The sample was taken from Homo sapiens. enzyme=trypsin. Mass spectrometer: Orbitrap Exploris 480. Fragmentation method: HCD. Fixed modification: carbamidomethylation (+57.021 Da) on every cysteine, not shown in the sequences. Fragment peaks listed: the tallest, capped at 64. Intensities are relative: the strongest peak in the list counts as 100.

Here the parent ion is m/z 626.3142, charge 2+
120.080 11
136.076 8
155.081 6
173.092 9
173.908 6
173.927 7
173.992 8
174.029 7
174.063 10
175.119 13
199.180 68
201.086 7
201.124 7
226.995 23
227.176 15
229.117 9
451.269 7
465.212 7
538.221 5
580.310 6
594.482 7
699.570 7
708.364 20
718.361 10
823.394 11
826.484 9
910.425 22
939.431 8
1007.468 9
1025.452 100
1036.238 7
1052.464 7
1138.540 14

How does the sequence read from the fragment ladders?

The precursor at m/z 626.3142 with charge 2+ has a neutral mass of 1250.614 Da.

Here is the y series, read from the C-terminus and starting from water plus a proton (19.018):
y1 175.119: +156.101 = R
y3 451.269: +276.150 = a gap consistent with L/I + Y
y4 580.310: +129.041 = E
y5 708.364: +128.054 = Q
y6 823.394: +115.030 = D
y7 910.425: +87.031 = S
y8 1025.452: +115.027 = D
y9 1138.540: +113.088 = L/I
Remainder from the last y ion to MH+: 113.08 = L/I

The steps fix LLDSDQE[276.150]R, where a mass stands for residues that they leave open. L is written for L/I.

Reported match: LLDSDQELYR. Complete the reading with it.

276.150: LY, 276.147 by calculation
Peptide mass: 1250.614 Da (calculated).

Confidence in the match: 99%
Peak annotations:
136.076 → imm. Y
175.119 → y1+
199.180 → a2+
201.124 → int(LD-CO)
227.176 → b2+
229.117 → int(LD)
451.269 → y3+
580.310 → y4+
708.364 → y5+
823.394 → y6+
910.425 → y7+
1025.452 → y8+
1138.540 → y9+